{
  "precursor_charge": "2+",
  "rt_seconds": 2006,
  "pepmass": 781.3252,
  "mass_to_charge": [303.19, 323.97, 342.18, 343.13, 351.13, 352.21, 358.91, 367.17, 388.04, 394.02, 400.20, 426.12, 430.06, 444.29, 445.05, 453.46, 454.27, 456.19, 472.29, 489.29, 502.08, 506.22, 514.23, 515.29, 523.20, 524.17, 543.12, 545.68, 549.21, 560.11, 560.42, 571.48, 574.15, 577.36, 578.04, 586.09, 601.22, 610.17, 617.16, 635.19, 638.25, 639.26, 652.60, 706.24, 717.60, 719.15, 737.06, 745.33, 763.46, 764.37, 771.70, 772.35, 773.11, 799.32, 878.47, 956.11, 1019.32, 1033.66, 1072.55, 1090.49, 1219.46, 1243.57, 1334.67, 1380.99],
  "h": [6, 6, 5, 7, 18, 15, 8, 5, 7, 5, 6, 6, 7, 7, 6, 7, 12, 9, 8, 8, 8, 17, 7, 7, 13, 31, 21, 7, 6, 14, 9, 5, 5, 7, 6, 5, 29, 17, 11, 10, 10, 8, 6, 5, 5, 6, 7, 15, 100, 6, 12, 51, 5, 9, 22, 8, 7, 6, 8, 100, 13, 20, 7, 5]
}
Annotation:
y4	456.19
y5	543.12
y6	706.24
y7	763.46
y8	878.47
y10	1090.49
y11	1219.46
y11++	610.17
y12	1334.67
b4	343.13
b5	472.29
b8	799.32
b10	1019.32
b12	1243.57
y7-H2O	745.33
y10-H2O	1072.55
y11-H2O++	601.22
b5-H2O	454.27
a5	444.29
precursor-H2O++	772.35
y7 iso1	764.37
Proposed sequence: GGLDEPDDGYSHSGR
Confidence: 99%
Modified residues: none | Molecular formula: C63H92N20O27 | Precursor mass error: -5.3 ppm | Bond coverage: 9 of 14 | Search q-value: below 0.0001 | Order not shown by the fragments: G1-L3, P6-D7, S13-R15

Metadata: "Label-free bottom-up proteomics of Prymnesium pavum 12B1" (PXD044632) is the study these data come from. Source species: Prymnesium parvum. Sample conditions: strain: 12B1; material: lyophilized cell pellet; extract: tryptic peptides (urea/SDS lysate). The digestion used trypsin. Instrument and fragmentation method: Orbitrap Fusion, CID. Fragments were measured at unit resolution, so match them within 0.5 m/z.